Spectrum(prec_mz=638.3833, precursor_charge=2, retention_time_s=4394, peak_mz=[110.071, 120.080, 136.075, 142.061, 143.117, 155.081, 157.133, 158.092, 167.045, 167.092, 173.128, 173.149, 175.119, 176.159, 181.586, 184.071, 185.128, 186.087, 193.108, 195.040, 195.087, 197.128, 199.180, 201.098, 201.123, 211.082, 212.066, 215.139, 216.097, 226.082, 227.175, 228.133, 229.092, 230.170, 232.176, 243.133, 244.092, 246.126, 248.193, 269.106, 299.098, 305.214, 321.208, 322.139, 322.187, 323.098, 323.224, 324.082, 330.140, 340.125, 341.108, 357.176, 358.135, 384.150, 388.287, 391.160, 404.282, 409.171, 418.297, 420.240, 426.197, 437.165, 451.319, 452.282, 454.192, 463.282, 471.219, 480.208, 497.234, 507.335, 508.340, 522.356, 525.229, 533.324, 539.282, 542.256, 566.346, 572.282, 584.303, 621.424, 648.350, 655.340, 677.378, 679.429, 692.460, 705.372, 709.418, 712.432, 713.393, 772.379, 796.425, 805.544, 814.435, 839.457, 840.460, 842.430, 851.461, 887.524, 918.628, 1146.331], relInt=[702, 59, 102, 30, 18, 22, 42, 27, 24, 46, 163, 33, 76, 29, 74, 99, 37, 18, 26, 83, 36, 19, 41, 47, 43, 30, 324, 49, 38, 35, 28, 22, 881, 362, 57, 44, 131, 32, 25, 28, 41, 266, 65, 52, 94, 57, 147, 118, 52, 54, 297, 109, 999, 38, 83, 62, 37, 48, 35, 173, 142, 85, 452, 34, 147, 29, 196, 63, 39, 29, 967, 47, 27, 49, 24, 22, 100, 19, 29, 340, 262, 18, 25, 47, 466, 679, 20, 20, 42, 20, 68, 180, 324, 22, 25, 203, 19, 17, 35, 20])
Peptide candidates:
1) NNELIAIGK[TMTpro]: 99%
Elemental formula: C50[13C]7H99N13[15N]2O17; Monoisotopic mass: 1274.7519 Da; Precursor error: +0.1 ppm; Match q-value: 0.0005; Protein: CCN family member 1 (Ccn1, P18406); Position in protein: 191-199; Species: Mus musculus; Neutral mass: 1274.752 Da; Residues the ladder does not order: none
What each peak is:
y1 +K[TMTpro] 451.319
y2 +G 508.340
y3 +I 621.424
y4 +A 692.460
y5 +I 805.544
y6 +L 918.628
b2 +NN 229.092
b3 +E 358.135
b4 +L 471.219
b5 +I 584.303
b6 +A 655.340
b2-H2O 211.082
b2-NH3 212.066
b3-H2O 340.125
b3-NH3 341.108
b4-NH3 454.192
a2 201.098
a3 330.140
IA-CO internal 157.133
IA internal 185.128
LI-CO internal 199.180
EL-CO internal 215.139
NE-CO internal 216.097
NE-H2O internal 226.082
LI internal 227.175
EL internal 243.133
NE internal 244.092
NEL internal 357.176
whole tag 305.214

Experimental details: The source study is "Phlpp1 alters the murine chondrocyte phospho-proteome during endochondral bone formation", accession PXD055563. Origin (species): Mus musculus. Conditions of this sample: material: chondrocytes; extract: total protein (unenriched); fraction: 11. Enzyme used for proteolysis: trypsin. Instrument | Orbitrap Fusion Lumos.